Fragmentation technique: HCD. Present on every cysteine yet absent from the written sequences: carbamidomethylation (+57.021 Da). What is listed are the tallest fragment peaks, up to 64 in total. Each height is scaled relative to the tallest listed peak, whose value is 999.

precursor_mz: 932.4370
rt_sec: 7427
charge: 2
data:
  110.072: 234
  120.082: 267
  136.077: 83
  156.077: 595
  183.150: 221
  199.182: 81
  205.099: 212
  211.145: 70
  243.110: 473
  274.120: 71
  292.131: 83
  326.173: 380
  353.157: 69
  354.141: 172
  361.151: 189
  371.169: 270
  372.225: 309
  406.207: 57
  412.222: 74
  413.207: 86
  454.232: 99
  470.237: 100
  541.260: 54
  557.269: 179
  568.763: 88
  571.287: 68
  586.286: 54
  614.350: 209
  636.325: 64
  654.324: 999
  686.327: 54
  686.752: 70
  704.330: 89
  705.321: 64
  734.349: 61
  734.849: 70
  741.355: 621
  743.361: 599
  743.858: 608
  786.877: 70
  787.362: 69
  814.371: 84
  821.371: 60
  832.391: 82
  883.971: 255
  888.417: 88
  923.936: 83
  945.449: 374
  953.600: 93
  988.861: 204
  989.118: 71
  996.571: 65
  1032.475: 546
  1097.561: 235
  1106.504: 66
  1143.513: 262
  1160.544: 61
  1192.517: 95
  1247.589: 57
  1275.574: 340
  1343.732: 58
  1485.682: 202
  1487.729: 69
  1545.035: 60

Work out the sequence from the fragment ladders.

From precursor m/z 932.4370 and charge 2+, the neutral mass comes to 1862.859 Da.

The y-ion series, read from the C-terminus, with a start of 19.018 (water plus a proton):
y1 156.077: +137.059 = H
y2 243.110: +87.033 = S
y3 371.169: +128.059 = Q
y4 470.237: +99.068 = V
y5 557.269: +87.032 = S
y6 654.324: +97.055 = P
y7 741.355: +87.031 = S
y8 888.417: +147.062 = F
y9 945.449: +57.032 = G
y10 1032.475: +87.026 = S
y11 1160.544: +128.069 = Q
y12 1275.574: +115.030 = D
MH+ minus the last y ion: 588.29 = a gap, left open

The b ions, taken from the N-terminus, build up from a proton (1.007):
b2 205.099: +204.092 = possibly F + G
b3 292.131: +87.032 = S
b 704.330: +412.199 = a gap, left open
b 832.391: +128.061 = Q

Joining the ladders at b 292.131 and y 1275.574: 297.17 = a gap, left open

These steps get as far as <gap 204.092>S<gap 297.17>DQSGFSPSVQSH, leaving the gaps open.

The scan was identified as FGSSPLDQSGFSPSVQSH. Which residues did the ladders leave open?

FG accounts for the 204.092 gap (calc. 204.090).
SPL accounts for the 297.17 gap (calc. 297.169).
The whole peptide comes to 1862.844 Da, against 1862.859 measured.

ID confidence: 0.99
Assigned peaks: H immonium = 110.07 | F immonium = 120.08 | y1 = 156.08 | int PL-CO = 183.15 | b2 = 205.10 | int PL = 211.15 | y2 = 243.11 | b3-H2O = 274.12 | b3 = 292.13 | int PLD = 326.17 | y3-H2O = 353.16 | y3-NH3 = 354.14 | b4-H2O = 361.15 | y3 = 371.17 | int PSVQ = 412.22 | int SPLD = 413.21 | int PLDQ = 454.23 | y4 = 470.24 | int PLDQS = 541.26 | y5 = 557.27 | b6-H2O = 571.29 | y6-H2O = 636.33 | y6 = 654.32 | b7-H2O = 686.33 | b7 = 704.33 | y14-H2O++ = 734.35 | y14-NH3++ = 734.85 | y7 = 741.36 | y14++ = 743.36 | y14++ isotope = 743.86 | y15++ = 786.88 | b8-H2O = 814.37 | y16-H2O++ = 821.37 | b8 = 832.39 | y8 = 888.42 | prec-NH3++ = 923.94 | y9 = 945.45 | y10 = 1032.48 | b11-NH3 = 1106.50 | y11-NH3 = 1143.51 | y11 = 1160.54 | b12-H2O = 1192.52 | y12 = 1275.57 | y14 = 1485.68